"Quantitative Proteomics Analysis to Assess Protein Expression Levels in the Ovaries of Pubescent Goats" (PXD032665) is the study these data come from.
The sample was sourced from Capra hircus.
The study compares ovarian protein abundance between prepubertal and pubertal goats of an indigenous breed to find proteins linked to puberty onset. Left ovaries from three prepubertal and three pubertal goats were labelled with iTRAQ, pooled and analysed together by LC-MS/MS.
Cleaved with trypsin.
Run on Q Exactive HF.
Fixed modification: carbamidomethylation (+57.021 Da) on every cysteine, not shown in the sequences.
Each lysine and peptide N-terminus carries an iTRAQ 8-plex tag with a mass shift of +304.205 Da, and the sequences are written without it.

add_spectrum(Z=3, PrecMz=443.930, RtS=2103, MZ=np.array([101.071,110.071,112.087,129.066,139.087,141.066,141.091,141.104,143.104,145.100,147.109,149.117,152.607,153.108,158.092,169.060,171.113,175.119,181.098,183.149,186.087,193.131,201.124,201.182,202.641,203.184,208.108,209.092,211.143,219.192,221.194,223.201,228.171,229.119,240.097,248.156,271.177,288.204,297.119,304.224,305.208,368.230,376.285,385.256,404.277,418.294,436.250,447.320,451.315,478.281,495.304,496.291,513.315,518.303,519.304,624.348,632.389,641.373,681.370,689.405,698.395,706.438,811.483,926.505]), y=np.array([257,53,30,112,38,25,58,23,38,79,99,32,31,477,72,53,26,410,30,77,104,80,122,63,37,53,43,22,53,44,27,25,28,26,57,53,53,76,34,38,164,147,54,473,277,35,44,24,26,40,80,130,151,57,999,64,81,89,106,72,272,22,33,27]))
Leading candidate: VDLGQQPLR (0.99)
Modified residues: only the fixed ones
Theoretical neutral mass: 1328.7719 Da
Explained intensity: 68%
Residues whose order the peaks leave open: none
Identified fragments:
m/z 175.119: y1
m/z 288.204: y2
m/z 385.256: y3
m/z 193.131: y3^2
m/z 513.315: y4
m/z 641.373: y5
m/z 698.395: y6
m/z 811.483: y7
m/z 926.505: y8
m/z 404.277: b1
m/z 519.304: b2
m/z 632.389: b3
m/z 689.405: b4
m/z 158.092: y1-NH3
m/z 271.177: y2-NH3
m/z 368.230: y3-NH3
m/z 495.304: y4-H2O
m/z 496.291: y4-NH3
m/z 624.348: y5-NH3
m/z 681.370: y6-NH3
m/z 376.285: a1
m/z 171.113: int(LG)
m/z 183.149: int(PL-CO)
m/z 186.087: int(GQ)
m/z 201.124: int(DL-CO)
m/z 211.143: int(PL)
m/z 229.119: int(DL)
m/z 101.071: imm Q
m/z 112.087: imm R-NH3